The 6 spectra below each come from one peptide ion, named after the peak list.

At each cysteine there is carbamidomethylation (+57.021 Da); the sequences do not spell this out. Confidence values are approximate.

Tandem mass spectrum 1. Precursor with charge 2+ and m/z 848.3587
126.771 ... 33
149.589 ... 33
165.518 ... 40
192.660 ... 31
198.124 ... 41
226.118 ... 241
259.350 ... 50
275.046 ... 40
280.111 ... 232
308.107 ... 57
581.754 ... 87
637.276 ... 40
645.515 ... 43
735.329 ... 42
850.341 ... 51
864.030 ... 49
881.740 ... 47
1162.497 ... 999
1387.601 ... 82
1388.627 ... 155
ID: CFPQPGSADAEDSSAR picked at isotope +1
Estimated probability: 90%
Calculated mass: 1693.7002 Da
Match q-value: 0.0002
Residues whose order the peaks leave open: C1-F2, P3-Q4, P5-D9, A10-R16
Peak identities:
- y7, 735.329
- y12, 1162.497
- y12++, 581.754
- y14 +PQ, 1387.601
- b2 +CF, 308.107
- y13-NH3++, 637.276
- a2, 280.111
- PQ-CO internal, 198.124
- PQ internal, 226.118

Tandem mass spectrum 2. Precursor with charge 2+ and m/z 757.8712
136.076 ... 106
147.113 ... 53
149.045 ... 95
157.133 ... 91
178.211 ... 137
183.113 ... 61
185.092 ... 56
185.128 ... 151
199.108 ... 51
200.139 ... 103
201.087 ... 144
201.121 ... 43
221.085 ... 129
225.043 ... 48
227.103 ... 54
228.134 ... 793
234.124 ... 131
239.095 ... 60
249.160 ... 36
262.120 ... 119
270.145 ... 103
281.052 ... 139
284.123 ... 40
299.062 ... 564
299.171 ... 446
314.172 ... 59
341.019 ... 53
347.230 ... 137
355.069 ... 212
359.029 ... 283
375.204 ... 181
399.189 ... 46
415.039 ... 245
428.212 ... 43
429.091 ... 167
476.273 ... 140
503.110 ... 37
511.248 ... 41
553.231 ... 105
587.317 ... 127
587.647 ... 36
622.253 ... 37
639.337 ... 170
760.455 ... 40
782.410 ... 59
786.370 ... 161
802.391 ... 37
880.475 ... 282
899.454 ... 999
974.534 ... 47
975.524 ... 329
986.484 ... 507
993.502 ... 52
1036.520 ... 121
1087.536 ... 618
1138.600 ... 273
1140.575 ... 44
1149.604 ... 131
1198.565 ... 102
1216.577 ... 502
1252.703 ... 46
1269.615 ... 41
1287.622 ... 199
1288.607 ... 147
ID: [+43.0058]-ALAETSPYYESLK
Estimated probability: 85%
Calculated mass: 1513.7300 Da
Precursor mass error: -1.4 ppm
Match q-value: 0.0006
Residues whose order the peaks leave open: A1-L2, S11-L12
Peak identities:
- y1 +K, 147.113
- y3 +SL, 347.230
- y4 +E, 476.273
- y5 +Y, 639.337
- y6 +Y, 802.391
- y7 +P, 899.454
- y8 +S, 986.484
- y9 +T, 1087.536
- y10 +E, 1216.577
- y11 +A, 1287.622
- b2 +[+43.0058]-AL, 228.134
- b3 +A, 299.171
- b4 +E, 428.212
- y10-H2O, 1198.565
- y11-H2O, 1269.615
- b5-H2O, 511.248
- a2, 200.139
- LA-CO internal, 157.133
- SP internal, 185.092
- LA internal, 185.128
- AE internal, 201.087
- LAE internal, 314.172
- PYYE internal, 553.231
- imm(Y), 136.076

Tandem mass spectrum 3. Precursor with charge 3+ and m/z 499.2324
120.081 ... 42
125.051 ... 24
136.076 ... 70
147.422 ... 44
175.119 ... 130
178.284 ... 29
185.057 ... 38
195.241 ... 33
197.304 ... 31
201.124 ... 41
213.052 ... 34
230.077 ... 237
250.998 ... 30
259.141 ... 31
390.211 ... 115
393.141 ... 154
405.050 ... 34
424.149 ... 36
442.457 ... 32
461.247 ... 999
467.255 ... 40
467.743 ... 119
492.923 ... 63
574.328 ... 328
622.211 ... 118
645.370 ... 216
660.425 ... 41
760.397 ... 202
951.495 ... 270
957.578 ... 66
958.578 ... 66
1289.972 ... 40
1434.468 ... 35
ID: DNYGGDIDAIANTR picked at isotope +1
Estimated probability: 99%
Calculated mass: 1493.6746 Da
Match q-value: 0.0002
Residues whose order the peaks leave open: D1-N2, G4-D6, N12-T13
Peak identities:
- y1 +R, 175.119
- y3 +NT, 390.211
- y4 +A, 461.247
- y5 +I, 574.328
- y6 +A, 645.370
- y7 +D, 760.397
- b2 +DN, 230.077
- b3 +Y, 393.141
- b6 +GGD, 622.211
- y2-NH3, 259.141
- b2-NH3, 213.052
- imm(Y), 136.076

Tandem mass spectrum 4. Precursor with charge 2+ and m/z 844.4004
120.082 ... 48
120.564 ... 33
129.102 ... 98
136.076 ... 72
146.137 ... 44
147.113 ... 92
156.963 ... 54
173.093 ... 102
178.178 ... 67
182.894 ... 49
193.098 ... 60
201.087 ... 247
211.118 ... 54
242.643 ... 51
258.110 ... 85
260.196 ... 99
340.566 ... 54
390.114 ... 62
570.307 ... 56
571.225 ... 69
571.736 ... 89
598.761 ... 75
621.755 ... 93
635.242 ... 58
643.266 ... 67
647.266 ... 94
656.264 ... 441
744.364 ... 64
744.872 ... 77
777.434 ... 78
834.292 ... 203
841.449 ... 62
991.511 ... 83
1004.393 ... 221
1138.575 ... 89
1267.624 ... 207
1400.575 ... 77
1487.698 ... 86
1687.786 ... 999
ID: AEGYEFDVAHTSVLK + a sodium ion in place of a proton (+21.982 Da) (site open)
Estimated probability: 90%
Peak identities:
- y1 +K, 147.113
- y2 +L, 260.196
- y9, 991.511
- y10 +F, 1138.575
- y11 +E, 1267.624
- y13 +GY, 1487.698
- y13++, 744.364
- b2 +AE, 201.087
- b3 +G, 258.110
- b7, 834.292
- b9 +VA, 1004.393
- b10++ +H, 571.225
- b11++ +T, 621.755
- y1-H2O, 129.102
- b12-H2O++, 656.264
- a2, 173.093
- prec, 1687.786
- imm(F), 120.082
- imm(Y), 136.076
- y13++ M+1, 744.872

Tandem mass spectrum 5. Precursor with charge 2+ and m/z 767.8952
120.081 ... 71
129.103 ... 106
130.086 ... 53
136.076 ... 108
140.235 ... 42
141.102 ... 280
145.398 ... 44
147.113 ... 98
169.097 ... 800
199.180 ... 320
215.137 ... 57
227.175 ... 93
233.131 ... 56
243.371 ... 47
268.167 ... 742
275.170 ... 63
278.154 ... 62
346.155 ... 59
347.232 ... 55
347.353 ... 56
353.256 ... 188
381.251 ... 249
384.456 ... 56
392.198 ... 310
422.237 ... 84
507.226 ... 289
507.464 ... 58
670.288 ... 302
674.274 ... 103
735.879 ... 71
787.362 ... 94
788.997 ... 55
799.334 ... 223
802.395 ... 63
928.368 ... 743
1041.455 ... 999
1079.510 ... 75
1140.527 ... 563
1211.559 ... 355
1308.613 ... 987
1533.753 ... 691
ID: LLPAVIEEYN[+0.9840]NMK
Estimated probability: 95%
Calculated mass: 1533.7749 Da
Precursor mass error: +0.6 ppm
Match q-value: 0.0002
Residues whose order the peaks leave open: none
Peak identities:
- y1 +K, 147.113
- y2 +M, 278.154
- y3 +N, 392.198
- y4 +N[+0.9840], 507.226
- y5 +Y, 670.288
- y6 +E, 799.334
- y7 +E, 928.368
- y8 +I, 1041.455
- y9 +V, 1140.527
- y10 +A, 1211.559
- y11 +P, 1308.613
- b2 +LL, 227.175
- y1-H2O, 129.103
- y1-NH3, 130.086
- a2, 199.180
- PA-CO internal, 141.102
- PA internal, 169.097
- PAV internal, 268.167
- LPAV internal, 381.251
- imm(Y), 136.076

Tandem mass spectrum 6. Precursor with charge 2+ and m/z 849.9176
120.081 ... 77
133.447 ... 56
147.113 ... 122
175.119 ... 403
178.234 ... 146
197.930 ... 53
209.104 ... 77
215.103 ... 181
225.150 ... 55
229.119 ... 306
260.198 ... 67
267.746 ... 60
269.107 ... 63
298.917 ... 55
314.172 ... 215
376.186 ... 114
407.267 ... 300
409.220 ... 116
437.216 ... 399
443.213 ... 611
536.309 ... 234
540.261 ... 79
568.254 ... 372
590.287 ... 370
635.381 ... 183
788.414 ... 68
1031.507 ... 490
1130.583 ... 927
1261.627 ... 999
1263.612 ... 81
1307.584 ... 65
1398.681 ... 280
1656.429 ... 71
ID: DLAHMVNEQGTVLDR picked at isotope +1
Estimated probability: 99%
Calculated mass: 1696.8203 Da
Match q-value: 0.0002
Residues whose order the peaks leave open: D1-L2, N7-E8, Q9-D14
Peak identities:
- y1 +R, 175.119
- y7, 788.414
- y9 +NE, 1031.507
- y10 +V, 1130.583
- y11 +M, 1261.627
- y12 +H, 1398.681
- b2 +DL, 229.119
- b4 +AH, 437.216
- b5 +M, 568.254
- a4, 409.220
- a5, 540.261
- AH internal, 209.104
- HM internal, 269.107

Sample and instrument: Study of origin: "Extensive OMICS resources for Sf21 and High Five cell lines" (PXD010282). The study covers Spodoptera frugiperda and Trichoplusia ni. Enzymatic digestion was performed using trypsin. The peak lists were processed by MaxQuant, which moves fragments of known charge to their 1+ m/z.